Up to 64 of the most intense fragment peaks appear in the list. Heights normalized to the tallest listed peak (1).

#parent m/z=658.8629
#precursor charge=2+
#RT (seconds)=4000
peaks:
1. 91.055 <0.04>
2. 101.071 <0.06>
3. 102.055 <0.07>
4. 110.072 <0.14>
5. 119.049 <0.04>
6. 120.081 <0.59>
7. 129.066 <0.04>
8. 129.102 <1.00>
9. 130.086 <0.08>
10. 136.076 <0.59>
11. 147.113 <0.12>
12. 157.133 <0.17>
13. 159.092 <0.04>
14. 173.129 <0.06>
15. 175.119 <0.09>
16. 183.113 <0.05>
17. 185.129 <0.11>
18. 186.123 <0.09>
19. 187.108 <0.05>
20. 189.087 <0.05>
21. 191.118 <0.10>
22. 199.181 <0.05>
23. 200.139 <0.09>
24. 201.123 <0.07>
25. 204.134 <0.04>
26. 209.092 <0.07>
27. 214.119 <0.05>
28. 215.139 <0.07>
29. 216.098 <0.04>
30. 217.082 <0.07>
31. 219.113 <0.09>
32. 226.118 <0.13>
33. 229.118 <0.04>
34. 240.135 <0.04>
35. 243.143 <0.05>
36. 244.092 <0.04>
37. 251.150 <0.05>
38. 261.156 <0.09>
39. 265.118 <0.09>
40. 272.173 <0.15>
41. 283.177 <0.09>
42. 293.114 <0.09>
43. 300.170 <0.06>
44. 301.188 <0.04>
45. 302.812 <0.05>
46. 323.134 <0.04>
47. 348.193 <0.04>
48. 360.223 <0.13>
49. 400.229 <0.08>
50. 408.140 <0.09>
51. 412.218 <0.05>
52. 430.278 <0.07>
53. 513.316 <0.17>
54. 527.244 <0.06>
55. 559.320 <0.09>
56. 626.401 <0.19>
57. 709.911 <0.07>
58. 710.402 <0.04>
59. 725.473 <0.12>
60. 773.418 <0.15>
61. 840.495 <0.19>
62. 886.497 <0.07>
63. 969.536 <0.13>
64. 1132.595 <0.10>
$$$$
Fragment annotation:
- 175.119: y1 +R
- 272.173: y2 +P
- 400.229: y3 +Q
- 513.316: y4 +L
- 626.401: y5 +I
- 725.473: y6 +V
- 840.495: y7 +D
- 969.536: y8 +E
- 1132.595: y9 +Y
- 185.129: b2 +AL
- 348.193: b3 +Y
- 157.133: a2
- 408.140: YED internal
- 101.071: Q immonium
- 102.055: E immonium
- 136.076: Y immonium
Peptide call: ALYEDVILQPR
P(correct): 99%
Elemental formula: C60H97N15O18 | Monoisotopic mass: 1315.7136 Da | Source protein: E1A-binding protein p400 (Ep400, Q8CHI8) | Neutral mass: 1315.711 Da | Order not shown by the fragments: A1-L2

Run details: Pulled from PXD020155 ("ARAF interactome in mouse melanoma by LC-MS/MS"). The specimen is from Mus musculus. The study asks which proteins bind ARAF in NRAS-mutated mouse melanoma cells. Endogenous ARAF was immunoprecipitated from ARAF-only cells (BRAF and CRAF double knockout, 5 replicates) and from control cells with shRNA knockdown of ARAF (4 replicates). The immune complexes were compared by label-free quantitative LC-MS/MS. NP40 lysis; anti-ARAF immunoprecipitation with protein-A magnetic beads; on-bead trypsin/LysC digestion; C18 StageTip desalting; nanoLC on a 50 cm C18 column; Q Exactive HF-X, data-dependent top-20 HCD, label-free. Conditions of this sample: strain: NRAS-mutated mouse melanoma cells; material: cultured melanoma cells; medium: HAM F-12 with 10% fetal bovine serum; extract: anti-ARAF immunoprecipitation, on-bead tryptic digest. Digested with trypsin. Fragmentation was carried out by HCD, with Q Exactive HF-X as the instrument.